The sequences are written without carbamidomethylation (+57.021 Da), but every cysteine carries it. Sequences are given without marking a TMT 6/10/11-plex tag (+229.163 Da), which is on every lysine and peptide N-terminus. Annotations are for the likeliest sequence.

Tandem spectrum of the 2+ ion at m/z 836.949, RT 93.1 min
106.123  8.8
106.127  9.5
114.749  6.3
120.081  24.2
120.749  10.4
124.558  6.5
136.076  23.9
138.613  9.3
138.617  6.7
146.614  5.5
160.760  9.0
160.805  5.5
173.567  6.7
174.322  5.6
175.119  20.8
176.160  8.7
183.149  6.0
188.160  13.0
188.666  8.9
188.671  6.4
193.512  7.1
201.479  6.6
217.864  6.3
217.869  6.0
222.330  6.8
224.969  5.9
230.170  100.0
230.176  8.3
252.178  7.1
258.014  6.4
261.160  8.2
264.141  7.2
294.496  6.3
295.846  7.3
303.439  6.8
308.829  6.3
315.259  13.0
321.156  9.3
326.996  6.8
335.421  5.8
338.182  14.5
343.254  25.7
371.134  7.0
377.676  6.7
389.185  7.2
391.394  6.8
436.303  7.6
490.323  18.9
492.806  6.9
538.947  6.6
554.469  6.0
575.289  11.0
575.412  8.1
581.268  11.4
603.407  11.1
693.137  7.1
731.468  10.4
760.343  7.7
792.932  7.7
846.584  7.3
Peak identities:
175.119  y1
338.182  y2
581.268  y4
343.254  b1
490.323  b2
603.407  b3
731.468  b4
321.156  y2-NH3
315.259  a1
575.412  a3
120.081  imm. F
136.076  imm. Y
230.170  cleaved tag
Interpretation: LFLQFVDNEYR
How sure: 0.99
Molecular formula: C76[13C]4H118N17[15N]O21
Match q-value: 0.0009
Protein's organism: Drosophila melanogaster
Residues whose order the peaks leave open: F5-D7, N8-E9

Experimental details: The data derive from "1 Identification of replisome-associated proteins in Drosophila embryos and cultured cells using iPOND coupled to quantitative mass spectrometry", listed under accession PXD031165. Species: Drosophila melanogaster. Sample details: material: whole embryos; time: 3-5 h after egg laying (post-MZT); extract: iPOND streptavidin pull-down of EdU-labelled nascent chromatin; multiplexed conditions: EdU pulse and thymidine chase replicates. For digestion, trypsin was used. Fragmentation technique: HCD.